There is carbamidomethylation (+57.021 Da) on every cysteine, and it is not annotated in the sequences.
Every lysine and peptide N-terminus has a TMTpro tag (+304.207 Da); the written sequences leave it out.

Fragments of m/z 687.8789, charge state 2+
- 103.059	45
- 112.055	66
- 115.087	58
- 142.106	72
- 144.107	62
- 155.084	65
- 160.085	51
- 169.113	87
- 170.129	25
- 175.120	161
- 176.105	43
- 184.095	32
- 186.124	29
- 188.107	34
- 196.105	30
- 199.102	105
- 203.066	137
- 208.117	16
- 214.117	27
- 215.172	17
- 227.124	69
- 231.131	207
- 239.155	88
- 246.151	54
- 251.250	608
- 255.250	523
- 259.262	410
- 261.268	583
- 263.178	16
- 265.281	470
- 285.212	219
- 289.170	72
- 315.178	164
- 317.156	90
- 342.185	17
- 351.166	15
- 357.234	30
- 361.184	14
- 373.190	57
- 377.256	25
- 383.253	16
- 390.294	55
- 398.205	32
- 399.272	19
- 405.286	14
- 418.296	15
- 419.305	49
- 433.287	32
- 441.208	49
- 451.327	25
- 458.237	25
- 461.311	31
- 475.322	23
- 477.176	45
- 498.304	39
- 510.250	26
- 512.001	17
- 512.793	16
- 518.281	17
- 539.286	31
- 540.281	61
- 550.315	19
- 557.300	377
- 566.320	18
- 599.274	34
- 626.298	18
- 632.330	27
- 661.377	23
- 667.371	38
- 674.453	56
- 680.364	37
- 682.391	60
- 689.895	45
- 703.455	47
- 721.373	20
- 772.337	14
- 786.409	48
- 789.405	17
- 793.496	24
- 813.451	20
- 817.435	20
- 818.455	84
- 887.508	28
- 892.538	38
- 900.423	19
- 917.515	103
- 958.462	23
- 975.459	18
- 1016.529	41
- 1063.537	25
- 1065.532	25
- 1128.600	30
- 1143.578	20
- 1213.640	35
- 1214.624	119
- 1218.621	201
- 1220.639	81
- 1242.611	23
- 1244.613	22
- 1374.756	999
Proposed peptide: IGIDDVPDAR, weak
Explained peaks: 175.120 y_1; 361.184 y_3; 458.237 y_4; 557.300 y_5; 418.296 b_1; 475.322 b_2; 818.455 b_5; 917.515 b_6; 441.208 y_4-NH3; 539.286 y_5-H2O; 540.281 y_5-NH3; 1374.756 p

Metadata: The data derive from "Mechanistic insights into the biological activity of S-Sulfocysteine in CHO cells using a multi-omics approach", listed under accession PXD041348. This one is from Cricetulus griseus. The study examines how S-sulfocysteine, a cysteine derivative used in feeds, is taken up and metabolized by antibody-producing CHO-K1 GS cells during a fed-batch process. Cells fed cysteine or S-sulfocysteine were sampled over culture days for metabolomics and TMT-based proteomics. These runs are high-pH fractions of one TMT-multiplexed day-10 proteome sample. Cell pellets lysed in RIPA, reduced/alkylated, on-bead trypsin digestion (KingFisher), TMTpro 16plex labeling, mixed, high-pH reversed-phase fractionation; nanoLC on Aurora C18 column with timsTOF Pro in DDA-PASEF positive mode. Conditions of this sample: run type: fraction series; strain: CHO-K1 GS; material: cells; extract: tryptic peptides, high pH reversed-phase fraction; fraction: fraction 1. Digestion enzyme: trypsin. Recorded on timsTOF Pro.